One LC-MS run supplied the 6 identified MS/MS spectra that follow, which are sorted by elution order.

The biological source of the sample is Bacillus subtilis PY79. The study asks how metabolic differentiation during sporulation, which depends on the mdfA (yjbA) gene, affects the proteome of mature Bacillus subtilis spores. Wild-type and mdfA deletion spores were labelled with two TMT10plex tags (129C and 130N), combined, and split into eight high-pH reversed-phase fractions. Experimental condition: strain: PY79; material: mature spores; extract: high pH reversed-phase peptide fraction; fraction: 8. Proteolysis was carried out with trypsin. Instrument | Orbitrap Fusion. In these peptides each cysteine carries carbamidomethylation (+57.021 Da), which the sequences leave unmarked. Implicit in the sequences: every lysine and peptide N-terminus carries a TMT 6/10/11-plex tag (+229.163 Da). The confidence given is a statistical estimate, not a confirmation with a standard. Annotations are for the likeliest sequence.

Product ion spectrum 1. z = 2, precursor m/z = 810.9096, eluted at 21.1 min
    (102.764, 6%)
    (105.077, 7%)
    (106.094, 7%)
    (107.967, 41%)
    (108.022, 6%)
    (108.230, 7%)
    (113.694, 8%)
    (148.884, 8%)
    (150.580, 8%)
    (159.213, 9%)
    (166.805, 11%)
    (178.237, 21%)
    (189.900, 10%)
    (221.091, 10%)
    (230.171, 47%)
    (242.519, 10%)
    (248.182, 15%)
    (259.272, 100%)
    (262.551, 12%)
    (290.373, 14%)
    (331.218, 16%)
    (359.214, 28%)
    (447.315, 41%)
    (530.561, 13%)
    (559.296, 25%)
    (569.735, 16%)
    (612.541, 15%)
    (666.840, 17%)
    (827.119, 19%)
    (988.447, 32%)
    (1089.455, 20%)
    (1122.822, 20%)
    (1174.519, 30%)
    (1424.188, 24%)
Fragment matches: 447.315 = y2 +AK; 359.214 = b1 +E; 559.296 = b3 +AE; 988.447 = b7; 1174.519 = b9 +AD; 331.218 = a1; 230.171 = whole tag
Possible sequences:
  EAEENADADAK (fairly high, 90%)
Theoretical neutral mass: 1619.8044 Da
Residues whose order the peaks leave open: A2-E3, E4-D7, A8-D9, A10-K11

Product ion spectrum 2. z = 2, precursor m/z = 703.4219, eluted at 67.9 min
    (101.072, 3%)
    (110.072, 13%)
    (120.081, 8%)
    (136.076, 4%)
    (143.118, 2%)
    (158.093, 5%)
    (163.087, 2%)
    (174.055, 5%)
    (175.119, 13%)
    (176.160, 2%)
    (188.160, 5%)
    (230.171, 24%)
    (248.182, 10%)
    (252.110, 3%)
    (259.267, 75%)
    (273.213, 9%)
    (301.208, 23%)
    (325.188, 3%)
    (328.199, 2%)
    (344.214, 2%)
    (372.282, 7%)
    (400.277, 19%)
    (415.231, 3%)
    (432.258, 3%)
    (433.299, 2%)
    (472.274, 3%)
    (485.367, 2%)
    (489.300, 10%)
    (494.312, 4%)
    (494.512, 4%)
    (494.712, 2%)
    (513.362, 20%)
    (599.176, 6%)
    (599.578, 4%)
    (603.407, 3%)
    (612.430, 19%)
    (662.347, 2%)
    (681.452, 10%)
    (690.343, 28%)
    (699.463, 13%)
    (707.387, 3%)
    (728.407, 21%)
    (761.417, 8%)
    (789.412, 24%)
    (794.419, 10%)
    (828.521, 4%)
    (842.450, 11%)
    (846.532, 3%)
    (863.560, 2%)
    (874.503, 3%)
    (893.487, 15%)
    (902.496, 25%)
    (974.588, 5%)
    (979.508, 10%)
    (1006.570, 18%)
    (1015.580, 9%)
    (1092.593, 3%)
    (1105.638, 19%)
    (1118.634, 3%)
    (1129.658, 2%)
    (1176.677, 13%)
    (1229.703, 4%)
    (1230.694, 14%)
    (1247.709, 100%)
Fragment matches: 175.119 = y1 +R; 432.258 = y4 +SGL; 707.387 = y6 +FQ; 794.419 = y7 +S; 893.487 = y8 +V; 1006.570 = y9 +L; 1105.638 = y10 +V; 301.208 = b1 +A; 400.277 = b2 +V; 513.362 = b3 +L; 612.430 = b4 +V; 699.463 = b5 +S; 846.532 = b6 +F; 974.588 = b7 +Q; 1118.634 = b9 +SG; 158.093 = y1-NH3; 328.199 = y3-NH3; 415.231 = y4-NH3; 681.452 = b5-H2O; 828.521 = b6-H2O; 273.213 = a1; 372.282 = a2; 485.367 = a3; 101.072 = imm. Q; 120.081 = imm. F; 230.171 = whole tag
Possible sequences:
  AVLVSFQSGLR (high, 99%)
Theoretical neutral mass: 1404.8292 Da
Residues whose order the peaks leave open: S8-G9

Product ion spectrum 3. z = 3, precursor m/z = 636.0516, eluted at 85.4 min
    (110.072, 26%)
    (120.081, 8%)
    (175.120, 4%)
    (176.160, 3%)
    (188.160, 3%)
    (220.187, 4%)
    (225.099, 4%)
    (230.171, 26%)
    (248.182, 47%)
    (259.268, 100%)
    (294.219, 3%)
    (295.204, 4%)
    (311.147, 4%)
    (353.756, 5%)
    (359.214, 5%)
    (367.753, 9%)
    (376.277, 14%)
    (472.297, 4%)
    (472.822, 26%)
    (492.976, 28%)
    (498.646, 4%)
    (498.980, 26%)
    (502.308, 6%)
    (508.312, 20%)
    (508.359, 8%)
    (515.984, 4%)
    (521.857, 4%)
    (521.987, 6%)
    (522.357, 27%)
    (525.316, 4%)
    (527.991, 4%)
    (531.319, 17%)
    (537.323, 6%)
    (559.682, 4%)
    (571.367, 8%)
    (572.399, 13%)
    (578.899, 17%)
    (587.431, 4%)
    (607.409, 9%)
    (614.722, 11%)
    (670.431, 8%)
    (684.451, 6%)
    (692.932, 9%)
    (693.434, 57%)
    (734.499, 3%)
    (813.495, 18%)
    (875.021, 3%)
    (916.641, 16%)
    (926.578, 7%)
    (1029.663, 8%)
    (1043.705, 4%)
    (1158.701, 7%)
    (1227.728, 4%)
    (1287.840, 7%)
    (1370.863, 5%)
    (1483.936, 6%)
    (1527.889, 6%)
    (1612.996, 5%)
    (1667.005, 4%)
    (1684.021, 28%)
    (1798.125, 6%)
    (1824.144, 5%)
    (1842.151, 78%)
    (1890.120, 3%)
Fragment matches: 175.120 = y1 +R; 359.214 = b1 +E; 472.297 = b2 +I; 571.367 = b3 +V; 684.451 = b4 +L; 813.495 = b5 +E; 926.578 = b6 +I; 1029.663 = y7-CH4SO; 1158.701 = y8-CH4SO; 1370.863 = y10-CH4SO; 614.722 = prec-CH4SO+++; 230.171 = whole tag
Possible sequences:
  EIVLEILTSM(+15.99)KR (fairly high, 90%)
Theoretical neutral mass: 1905.1375 Da
Residues whose order the peaks leave open: L7-K11

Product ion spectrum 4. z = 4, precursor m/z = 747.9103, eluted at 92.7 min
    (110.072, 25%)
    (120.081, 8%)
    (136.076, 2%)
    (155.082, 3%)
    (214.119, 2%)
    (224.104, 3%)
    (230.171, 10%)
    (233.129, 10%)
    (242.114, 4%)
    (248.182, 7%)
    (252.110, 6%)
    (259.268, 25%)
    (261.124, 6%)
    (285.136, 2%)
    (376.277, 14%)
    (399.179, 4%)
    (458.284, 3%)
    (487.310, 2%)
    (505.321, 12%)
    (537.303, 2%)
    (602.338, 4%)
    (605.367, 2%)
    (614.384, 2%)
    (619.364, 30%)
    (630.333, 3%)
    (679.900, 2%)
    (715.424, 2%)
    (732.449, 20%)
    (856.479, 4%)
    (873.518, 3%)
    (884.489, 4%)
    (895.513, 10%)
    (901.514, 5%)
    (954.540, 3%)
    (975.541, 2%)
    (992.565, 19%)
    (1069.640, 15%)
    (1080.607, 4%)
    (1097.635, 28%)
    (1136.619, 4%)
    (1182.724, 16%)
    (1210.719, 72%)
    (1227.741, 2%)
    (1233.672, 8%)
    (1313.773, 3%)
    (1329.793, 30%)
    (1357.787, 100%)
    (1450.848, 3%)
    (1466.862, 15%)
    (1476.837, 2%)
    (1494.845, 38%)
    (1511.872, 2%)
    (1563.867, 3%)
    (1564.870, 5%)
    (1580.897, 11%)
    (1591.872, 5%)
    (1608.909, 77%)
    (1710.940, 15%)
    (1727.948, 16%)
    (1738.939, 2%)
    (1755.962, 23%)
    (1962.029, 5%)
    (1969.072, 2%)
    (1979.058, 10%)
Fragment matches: 376.277 = y1 +K; 505.321 = y2 +E; 619.364 = y3 +N; 732.449 = y4 +L; 895.513 = y5 +Y; 992.565 = y6 +P; 1136.619 = y8 +GS; 1233.672 = y9 +P; 458.284 = b2 +LD; 614.384 = b3 +R; 901.514 = b5 +WT; 1097.635 = b7 +PV; 1210.719 = b8 +L; 1357.787 = b9 +F; 1494.845 = b10 +H; 1755.962 = b12 +NF; 487.310 = y2-H2O; 602.338 = y3-NH3; 715.424 = y4-NH3; 975.541 = y6-NH3; 884.489 = b5-NH3; 1080.607 = b7-NH3; 1476.837 = b10-H2O; 1591.872 = b11-NH3; 1738.939 = b12-NH3; 1979.058 = b15-H2O; 873.518 = a5; 1069.640 = a7; 1182.724 = a8; 1329.793 = a9; 1466.862 = a10; 155.082 = int PG; 224.104 = int PGS-H2O; 233.129 = int PY-CO; 242.114 = int PGS; 252.110 = int HN; 261.124 = int PY; 285.136 = int FH; 399.179 = int FHN; 110.072 = imm. H; 120.081 = imm. F; 136.076 = imm. Y; 230.171 = whole tag
Possible sequences:
  LDRWTPVLFHNFPGSPYLNEK (high, 99%)
Theoretical neutral mass: 2987.6063 Da
Residues whose order the peaks leave open: L1-D2, W4-T5, P6-V7, N11-F12, G14-S15

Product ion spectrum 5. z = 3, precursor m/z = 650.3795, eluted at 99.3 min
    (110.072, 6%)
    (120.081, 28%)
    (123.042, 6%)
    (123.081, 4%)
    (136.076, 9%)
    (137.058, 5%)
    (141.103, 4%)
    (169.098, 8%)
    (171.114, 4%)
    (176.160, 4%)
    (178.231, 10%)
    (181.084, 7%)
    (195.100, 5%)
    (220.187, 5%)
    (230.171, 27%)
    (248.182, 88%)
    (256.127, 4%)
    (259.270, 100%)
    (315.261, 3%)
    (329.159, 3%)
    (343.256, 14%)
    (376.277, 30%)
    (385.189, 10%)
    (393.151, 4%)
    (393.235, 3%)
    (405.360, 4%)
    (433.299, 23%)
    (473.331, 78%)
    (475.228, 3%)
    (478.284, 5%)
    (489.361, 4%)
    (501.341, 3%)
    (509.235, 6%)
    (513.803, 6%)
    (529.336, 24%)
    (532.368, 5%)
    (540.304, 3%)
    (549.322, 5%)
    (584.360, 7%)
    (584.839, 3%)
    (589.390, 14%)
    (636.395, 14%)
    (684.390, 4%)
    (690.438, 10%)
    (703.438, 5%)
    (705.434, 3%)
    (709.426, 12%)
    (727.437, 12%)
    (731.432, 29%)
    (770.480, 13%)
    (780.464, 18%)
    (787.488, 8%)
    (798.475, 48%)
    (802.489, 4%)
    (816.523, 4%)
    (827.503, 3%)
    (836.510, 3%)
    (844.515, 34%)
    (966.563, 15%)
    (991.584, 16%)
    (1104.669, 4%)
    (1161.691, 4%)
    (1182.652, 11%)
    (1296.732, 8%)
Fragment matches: 376.277 = y1 +K; 473.331 = y2 +P; 636.395 = y3 +Y; 836.510 = y5 +SL; 343.256 = b1 +L; 529.336 = b2 +W; 727.437 = b4 +PT; 798.475 = b5 +A; 966.563 = b7 +PA; 709.426 = b4-H2O; 780.464 = b5-H2O; 1182.652 = b9-H2O; 315.261 = a1; 501.341 = a2; 770.480 = a5; 385.189 = int WPT; 120.081 = imm. F; 136.076 = imm. Y; 230.171 = whole tag
Possible sequences:
  LWPTAPAFSLYPK (high, 99%)
Theoretical neutral mass: 1948.1228 Da
Residues whose order the peaks leave open: P3-T4, P6-A7, S9-L10

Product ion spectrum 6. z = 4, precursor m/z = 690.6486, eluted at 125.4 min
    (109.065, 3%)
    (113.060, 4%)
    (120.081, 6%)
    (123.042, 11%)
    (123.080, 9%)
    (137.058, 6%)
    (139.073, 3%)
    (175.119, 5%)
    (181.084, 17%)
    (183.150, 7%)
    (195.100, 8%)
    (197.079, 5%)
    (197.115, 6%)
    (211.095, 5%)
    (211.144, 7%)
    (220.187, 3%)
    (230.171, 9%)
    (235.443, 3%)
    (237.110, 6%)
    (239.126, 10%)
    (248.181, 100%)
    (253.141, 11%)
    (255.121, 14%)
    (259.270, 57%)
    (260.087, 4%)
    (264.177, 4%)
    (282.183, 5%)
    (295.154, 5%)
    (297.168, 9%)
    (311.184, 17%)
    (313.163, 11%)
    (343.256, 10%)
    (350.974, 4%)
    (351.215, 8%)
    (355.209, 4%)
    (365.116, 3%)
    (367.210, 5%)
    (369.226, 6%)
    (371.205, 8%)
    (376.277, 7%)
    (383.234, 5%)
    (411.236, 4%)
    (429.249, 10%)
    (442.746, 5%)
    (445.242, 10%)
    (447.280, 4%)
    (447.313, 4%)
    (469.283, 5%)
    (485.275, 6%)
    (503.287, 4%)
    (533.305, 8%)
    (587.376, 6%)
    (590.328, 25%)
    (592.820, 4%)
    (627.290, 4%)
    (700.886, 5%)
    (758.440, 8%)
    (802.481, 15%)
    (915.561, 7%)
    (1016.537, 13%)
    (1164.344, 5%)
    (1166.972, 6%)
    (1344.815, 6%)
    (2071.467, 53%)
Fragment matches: 175.119 = y1 +R; 533.305 = y5; 590.328 = y6 +G; 802.481 = y8 +IV; 915.561 = y9 +L; 343.256 = b1 +L; 587.376 = b3 +PF; 758.440 = b6 +GGG; 1016.537 = b10; 429.249 = y4-NH3; 120.081 = imm. F; 230.171 = whole tag
Possible sequences:
  LPFGGGSGGGVSITPIAFLIVGSTGIR (fairly high, 90%)
Theoretical neutral mass: 2758.5584 Da
Residues whose order the peaks leave open: P2-F3, S7-G10, V11-F18, I20-V21, S23-I26